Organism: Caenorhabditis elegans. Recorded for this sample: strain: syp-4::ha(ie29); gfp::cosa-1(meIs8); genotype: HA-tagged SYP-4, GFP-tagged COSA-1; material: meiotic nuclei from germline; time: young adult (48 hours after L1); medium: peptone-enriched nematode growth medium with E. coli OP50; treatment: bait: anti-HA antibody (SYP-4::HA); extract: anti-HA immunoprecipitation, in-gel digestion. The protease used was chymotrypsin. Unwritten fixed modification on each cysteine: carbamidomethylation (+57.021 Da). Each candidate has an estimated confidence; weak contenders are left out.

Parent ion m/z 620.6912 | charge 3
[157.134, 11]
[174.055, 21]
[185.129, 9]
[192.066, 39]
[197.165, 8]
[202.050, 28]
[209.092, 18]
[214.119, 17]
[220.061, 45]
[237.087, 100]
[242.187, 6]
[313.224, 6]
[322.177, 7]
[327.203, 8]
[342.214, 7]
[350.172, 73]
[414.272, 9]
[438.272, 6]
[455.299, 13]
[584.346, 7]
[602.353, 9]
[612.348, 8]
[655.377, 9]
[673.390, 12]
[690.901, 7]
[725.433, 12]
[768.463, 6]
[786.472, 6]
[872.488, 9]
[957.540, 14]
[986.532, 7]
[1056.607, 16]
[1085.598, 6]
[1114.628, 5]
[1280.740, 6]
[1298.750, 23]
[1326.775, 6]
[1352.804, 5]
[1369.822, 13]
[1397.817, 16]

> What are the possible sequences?
ALKTGTTIGNVKNVIIW[+31.9898]
ID confidence: fairly confident

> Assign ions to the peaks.
157.134 (a_2+), 185.129 (b_2+), 214.119 (int NV), 237.087 (y_1+), 242.187 (int LK), 313.224 (b_3+), 327.203 (int NVI), 342.214 (int NVK), 350.172 (y_2+), 414.272 (b_4+), 455.299 (int KNVI), 584.346 (b_12-NH3++), 655.377 (b_7-H2O+), 673.390 (b_7+), 690.901 (b_14-NH3++), 768.463 (b_8-H2O+), 786.472 (b_8+), 957.540 (b_10+), 1056.607 (b_11+), 1280.740 (b_13-H2O+), 1298.750 (b_13+), 1369.822 (a_14+), 1397.817 (b_14+)